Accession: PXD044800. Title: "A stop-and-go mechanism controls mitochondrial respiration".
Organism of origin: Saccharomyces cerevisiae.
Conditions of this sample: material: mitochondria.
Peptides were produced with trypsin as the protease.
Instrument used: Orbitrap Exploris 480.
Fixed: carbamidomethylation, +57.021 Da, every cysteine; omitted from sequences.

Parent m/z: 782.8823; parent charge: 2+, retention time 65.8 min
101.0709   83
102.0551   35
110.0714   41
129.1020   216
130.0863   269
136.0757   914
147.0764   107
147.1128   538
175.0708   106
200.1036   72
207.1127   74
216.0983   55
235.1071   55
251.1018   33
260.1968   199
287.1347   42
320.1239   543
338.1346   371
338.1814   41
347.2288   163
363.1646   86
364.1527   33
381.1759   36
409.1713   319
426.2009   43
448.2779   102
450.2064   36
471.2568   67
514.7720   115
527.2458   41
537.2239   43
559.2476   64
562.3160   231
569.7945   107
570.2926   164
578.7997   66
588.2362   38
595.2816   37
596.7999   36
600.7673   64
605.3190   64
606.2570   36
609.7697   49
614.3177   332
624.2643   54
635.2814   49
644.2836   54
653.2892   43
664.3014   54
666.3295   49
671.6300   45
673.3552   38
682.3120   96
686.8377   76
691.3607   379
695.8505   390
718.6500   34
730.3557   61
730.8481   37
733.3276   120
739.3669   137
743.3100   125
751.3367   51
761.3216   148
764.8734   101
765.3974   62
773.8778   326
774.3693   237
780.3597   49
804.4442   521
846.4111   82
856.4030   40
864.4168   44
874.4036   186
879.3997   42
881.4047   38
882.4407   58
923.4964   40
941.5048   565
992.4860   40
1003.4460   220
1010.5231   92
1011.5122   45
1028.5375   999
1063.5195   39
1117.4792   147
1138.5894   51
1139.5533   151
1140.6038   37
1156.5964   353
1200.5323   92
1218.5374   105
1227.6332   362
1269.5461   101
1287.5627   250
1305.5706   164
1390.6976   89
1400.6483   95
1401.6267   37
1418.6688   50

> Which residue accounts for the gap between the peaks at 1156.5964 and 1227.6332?
A difference of 71.0368 is observed; it matches alanine (A), residue mass 71.0371.

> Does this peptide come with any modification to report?
No modification to report.

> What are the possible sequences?
SSYAQSHLENTSIK (confidence 0.99)

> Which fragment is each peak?
y9	1028.5375
imm. Y	136.0757
y8	941.5048
b3-H2O	320.1239
y1	147.1128
y7	804.4442
y12²⁺	695.8505
y6	691.3607
b3	338.1346
y11	1227.6332
y10	1156.5964
y11²⁺	614.3177
precursor-H2O²⁺	773.8778
b4	409.1713
y1-NH3	130.0863
b12-H2O	1287.5627
precursor-NH3²⁺	774.3693
y5	562.3160
b9	1003.4460
y1-H2O	129.1020
y2	260.1968
b8	874.4036
y10-NH3²⁺	570.2926
b12	1305.5706
y3	347.2288
b7	761.3216
b10	1117.4792
y13²⁺	739.3669
b7-H2O	743.3100
a7	733.3276
y9²⁺	514.7720
a2	147.0764
y10-H2O²⁺	569.7945
b2	175.0708
b11	1218.5374
y4	448.2779
b13-H2O	1400.6483
y9-H2O	1010.5231
b11-H2O	1200.5323
y12	1390.6976
internal YAQ	363.1646
imm. Q	101.0709
a8	846.4111
internal YA-CO	207.1127
internal AQ	200.1036
y8²⁺	471.2568
y10²⁺	578.7997
b10²⁺	559.2476
y11-H2O²⁺	605.3190
b11-H2O²⁺	600.7673
y13-H2O²⁺	730.3557
internal QS	216.0983
internal YA	235.1071
b6	624.2643
b12-H2O²⁺	644.2836
y10-H2O	1138.5894
b11²⁺	609.7697
y9-NH3	1011.5122
b12²⁺	653.2892
b5	537.2239
internal AQS	287.1347
imm. H	110.0714
internal SHL	338.1814
b8-H2O	856.4030
y8-H2O	923.4964
y6-H2O	673.3552
b13-NH3	1401.6267
y13-NH3²⁺	730.8481
a4	381.1759
b6-H2O	606.2570
imm. E	102.0551
internal SY	251.1018

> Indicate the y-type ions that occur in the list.
y1, y2, y3, y4, y5, y6, y7, y8, y9, y10, y11, y12 and y13.